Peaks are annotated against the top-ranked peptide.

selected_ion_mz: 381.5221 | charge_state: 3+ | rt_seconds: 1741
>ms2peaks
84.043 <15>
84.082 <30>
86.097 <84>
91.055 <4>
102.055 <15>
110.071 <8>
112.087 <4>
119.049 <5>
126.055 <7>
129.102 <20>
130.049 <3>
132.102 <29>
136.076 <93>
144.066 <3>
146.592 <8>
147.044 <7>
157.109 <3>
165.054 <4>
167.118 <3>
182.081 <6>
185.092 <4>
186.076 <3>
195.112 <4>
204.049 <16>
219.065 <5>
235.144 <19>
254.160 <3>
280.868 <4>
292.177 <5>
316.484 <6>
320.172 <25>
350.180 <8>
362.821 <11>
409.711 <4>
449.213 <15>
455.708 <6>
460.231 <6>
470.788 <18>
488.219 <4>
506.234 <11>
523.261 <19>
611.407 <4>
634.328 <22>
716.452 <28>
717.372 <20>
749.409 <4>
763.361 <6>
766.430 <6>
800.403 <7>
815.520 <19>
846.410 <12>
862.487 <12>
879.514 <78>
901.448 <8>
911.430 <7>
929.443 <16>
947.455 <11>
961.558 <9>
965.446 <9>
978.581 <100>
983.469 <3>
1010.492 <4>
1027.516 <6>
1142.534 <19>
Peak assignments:
* 132.102 = y1 +L
* 320.172 = b2 +RY
* 449.213 = b3 +E
* 506.234 = b4 +G
* 634.328 = b5 +K
* 455.708 = b7++ +M[+15.9949]E
* 488.219 = b4-H2O
* 717.372 = b6-CH4SO
* 763.361 = b6-H2O
* 846.410 = b7-CH4SO
* 947.455 = b8-CH4SO
* 292.177 = a2
* 84.043 = imm E-H2O
* 84.082 = imm K-NH3
* 86.097 = imm L/I
* 102.055 = imm E
* 112.087 = imm R-NH3
* 136.076 = imm Y
Best candidate: RYEGKM[+15.9949]ETL [secure, 99%]
Monoisotopic mass: 1141.5438 Da
Cleavages seen: 6 of 8
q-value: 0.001
Source protein: E3 ubiquitin-protein ligase CBL (CBL, P22681)
Location: 101-109
Observed mass: 1141.544 Da

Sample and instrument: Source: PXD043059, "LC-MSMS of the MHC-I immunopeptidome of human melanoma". Sampled organism(s): Homo sapiens. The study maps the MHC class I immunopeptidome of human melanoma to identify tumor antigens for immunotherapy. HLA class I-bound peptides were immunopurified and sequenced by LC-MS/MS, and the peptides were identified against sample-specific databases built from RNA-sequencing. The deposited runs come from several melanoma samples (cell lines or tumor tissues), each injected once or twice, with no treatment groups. Experimental condition: extract: MHC class I immunoprecipitated peptides. Note that the peptides were measured with no protease digestion. Run on orbitrap.